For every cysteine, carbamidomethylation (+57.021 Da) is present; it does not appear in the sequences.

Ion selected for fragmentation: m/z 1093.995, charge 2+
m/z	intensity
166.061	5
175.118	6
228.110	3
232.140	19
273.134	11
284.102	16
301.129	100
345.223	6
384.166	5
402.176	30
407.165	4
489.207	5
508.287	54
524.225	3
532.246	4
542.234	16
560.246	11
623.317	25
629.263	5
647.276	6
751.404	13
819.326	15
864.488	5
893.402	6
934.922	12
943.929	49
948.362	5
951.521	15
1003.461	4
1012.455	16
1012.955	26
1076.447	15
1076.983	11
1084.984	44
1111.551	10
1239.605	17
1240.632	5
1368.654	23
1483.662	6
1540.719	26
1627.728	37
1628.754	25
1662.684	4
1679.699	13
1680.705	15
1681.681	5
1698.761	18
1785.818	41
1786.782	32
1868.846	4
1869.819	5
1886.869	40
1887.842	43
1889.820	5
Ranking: {"YHTSASGDEQCSLKDYIGR": "99%"}
PTMs: only the fixed ones
Molecular formula: C91H139N27O34S
Theoretical neutral mass: 2185.9698 Da
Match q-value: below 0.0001
Source protein: Heat shock protein 83 (A0A7M7J988)
Position in protein: 455-473
Organism: Nasonia vitripennis
Order taken from the database: none
Ions assigned:
175.118  y1+
232.140  y2+
273.134  a2+
301.129  b2+
345.223  y3+
384.166  b3-H2O+
402.176  b3+
489.207  b4+
508.287  y4+
532.246  a5+
542.234  b5-H2O+
560.246  b5+
623.317  y5+
629.263  b6-H2O+
647.276  b6+
751.404  y6+
819.326  b8+
864.488  y7+
893.402  y16++
934.922  y17-H2O++
943.929  y17++
948.362  b9+
951.521  y8+
1003.461  y18-H2O++
1012.455  y18++
1012.955  y18++ iso1
1084.984  precursor-H2O++
1111.551  y9+
1239.605  y10+
1368.654  y11+
1483.662  y12+
1540.719  y13+
1627.728  y14+
1662.684  b15-NH3+
1679.699  b15+
1680.705  b15+ iso1
1698.761  y15+
1785.818  y16+
1868.846  y17-H2O+
1869.819  y17-NH3+
1886.869  y17+

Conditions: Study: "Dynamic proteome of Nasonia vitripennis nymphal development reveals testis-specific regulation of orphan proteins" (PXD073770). The sample is from Nasonia vitripennis. Digestion enzyme: trypsin. Analysis was carried out on Q Exactive HF.